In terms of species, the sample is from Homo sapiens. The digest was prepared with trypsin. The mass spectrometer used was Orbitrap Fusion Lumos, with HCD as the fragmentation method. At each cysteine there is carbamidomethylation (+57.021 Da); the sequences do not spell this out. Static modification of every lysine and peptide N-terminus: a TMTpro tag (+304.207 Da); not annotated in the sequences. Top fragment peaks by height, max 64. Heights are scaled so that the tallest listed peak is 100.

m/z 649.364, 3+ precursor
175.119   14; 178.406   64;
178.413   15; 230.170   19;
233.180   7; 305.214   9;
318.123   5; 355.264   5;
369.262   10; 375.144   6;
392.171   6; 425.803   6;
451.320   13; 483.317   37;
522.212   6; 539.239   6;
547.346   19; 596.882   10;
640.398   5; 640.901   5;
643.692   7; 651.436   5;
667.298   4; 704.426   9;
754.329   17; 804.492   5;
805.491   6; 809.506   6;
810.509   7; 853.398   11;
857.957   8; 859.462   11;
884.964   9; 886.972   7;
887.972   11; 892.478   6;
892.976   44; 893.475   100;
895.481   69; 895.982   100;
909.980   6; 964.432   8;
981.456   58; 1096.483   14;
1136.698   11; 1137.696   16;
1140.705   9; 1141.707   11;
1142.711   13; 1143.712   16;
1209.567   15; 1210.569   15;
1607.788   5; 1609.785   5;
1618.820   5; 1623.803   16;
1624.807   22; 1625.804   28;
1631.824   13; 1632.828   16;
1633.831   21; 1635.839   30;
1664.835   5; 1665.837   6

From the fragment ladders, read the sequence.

Precursor: m/z 649.364; charge: 3+; neutral mass: 1945.070 Da.

The y ladder begins at 19.018 (water plus a proton) and is read from the C-terminus:
y1 175.119: +156.101 = R
y3 392.171: +217.052 = a gap that could be C(+57.02) + G
y4 539.239: +147.068 = F
y5 667.298: +128.059 = Q
y6 754.329: +87.031 = S
y7 853.398: +99.069 = V
y8 981.456: +128.058 = Q
y9 1096.483: +115.027 = D
y10 1209.567: +113.084 = L/I
From: last y ion; to: whole peptide (MH+); difference: 736.51 = K(+304.21) with the terminal +304.21

So far the sequence reads KLDQVSQF<217.052>R, with masses in place of the unread parts. L is written for L/I.

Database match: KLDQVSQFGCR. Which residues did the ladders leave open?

GC[Carbamidomethyl] accounts for the 217.052 gap (calc. 217.052).
Whole peptide: calculated 1945.070 Da, measured 1945.070.

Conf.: confident, 99%
Annotation: 175.12 y1+ +R | 392.17 y3+ +GC | 539.24 y4+ +F | 667.30 y5+ +Q | 754.33 y6+ +S | 853.40 y7+ +V | 981.46 y8+ +Q | 1096.48 y9+ +D | 1209.57 y10+ +L | 369.26 b1++ +K | 425.80 b2++ +L | 483.32 b3++ +D | 547.35 b4++ +Q | 596.88 b5++ +V | 640.40 b6++ +S | 704.43 b7++ +Q | 318.12 y2-NH3+ | 375.14 y3-NH3+ | 522.21 y4-NH3+ | 964.43 y8-NH3+ | 643.69 precursor-NH3+++ | 305.21 whole tag | 640.90 b6++ isotope | 1210.57 y10+ isotope